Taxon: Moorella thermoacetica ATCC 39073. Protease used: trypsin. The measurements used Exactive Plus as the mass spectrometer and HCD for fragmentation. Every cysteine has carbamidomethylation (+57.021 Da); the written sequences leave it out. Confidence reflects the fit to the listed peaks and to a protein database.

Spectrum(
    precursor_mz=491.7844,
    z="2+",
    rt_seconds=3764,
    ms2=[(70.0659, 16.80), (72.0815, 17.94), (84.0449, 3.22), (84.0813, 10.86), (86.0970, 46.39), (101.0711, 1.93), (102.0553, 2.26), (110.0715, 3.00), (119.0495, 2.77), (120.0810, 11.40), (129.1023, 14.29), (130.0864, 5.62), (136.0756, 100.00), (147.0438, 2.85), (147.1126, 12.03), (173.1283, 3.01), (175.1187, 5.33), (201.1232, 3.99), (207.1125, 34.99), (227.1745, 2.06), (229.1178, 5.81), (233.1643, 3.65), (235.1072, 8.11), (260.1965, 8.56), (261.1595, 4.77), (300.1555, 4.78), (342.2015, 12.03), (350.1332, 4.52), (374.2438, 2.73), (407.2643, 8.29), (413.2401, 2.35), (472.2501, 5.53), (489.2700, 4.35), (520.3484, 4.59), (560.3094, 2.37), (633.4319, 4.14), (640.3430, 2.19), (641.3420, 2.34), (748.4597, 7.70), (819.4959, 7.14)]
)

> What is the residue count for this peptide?
The peptide has 8 residues.

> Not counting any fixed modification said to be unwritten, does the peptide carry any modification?
Modifications to report: none.

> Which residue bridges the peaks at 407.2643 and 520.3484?
Taking the difference yields 113.0841, in agreement with leucine or isoleucine (L/I), residue mass 113.0841.

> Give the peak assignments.
147.1126 is y1 | 260.1965 is y2 | 407.2643 is y3 | 520.3484 is y4 | 633.4319 is y5 | 748.4597 is y6 | 819.4959 is y7 | 235.1072 is b2 | 350.1332 is b3 | 129.1023 is y1-H2O | 130.0864 is y1-NH3 | 207.1125 is a2 | 201.1232 is int DI-CO | 227.1745 is int IL | 229.1178 is int DI | 233.1643 is int LF-CO | 261.1595 is int LF | 300.1555 is int ADI | 342.2015 is int DIL | 374.2438 is int ILF | 413.2401 is int ADIL | 489.2700 is int DILF | 84.0813 is immonium K-NH3 | 86.0970 is immonium L/I | 120.0810 is immonium F | 136.0756 is immonium Y

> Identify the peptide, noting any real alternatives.
YADILFLK, almost certain

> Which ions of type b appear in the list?
b2 and b3.

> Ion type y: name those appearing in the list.
y1, y2, y3, y4, y5, y6 and y7.